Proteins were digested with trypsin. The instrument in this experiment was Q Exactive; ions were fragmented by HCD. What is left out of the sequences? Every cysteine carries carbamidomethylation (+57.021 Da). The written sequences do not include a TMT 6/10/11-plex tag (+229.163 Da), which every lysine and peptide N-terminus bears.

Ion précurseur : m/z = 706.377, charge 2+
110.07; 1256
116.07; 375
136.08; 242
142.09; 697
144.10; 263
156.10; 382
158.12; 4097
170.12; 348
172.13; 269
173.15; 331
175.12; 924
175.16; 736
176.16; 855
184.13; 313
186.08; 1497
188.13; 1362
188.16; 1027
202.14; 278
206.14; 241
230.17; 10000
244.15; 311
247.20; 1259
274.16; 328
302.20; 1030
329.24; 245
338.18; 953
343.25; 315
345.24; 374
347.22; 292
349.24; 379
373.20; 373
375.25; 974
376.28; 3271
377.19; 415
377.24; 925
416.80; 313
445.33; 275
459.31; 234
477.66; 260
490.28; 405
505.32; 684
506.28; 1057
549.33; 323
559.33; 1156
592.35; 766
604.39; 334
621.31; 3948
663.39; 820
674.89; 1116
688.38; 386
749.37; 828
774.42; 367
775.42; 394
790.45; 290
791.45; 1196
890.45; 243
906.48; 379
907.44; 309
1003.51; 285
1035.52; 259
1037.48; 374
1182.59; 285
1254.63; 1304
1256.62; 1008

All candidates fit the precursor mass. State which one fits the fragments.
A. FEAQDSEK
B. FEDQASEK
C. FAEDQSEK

B, which is FEDQASEK. b and y ions that find a matching peak: 8 for A, 12 for B and 6 for C.

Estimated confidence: near certain, 99%
Peak identities: [(376.28, "y1"), (505.32, "y2"), (592.35, "y3"), (663.39, "y4"), (791.45, "y5"), (906.48, "y6"), (1035.52, "y7"), (377.24, "b1"), (506.28, "b2"), (621.31, "b3"), (749.37, "b4"), (907.44, "b6"), (774.42, "y5-NH3"), (349.24, "a1"), (230.17, "tag ion")]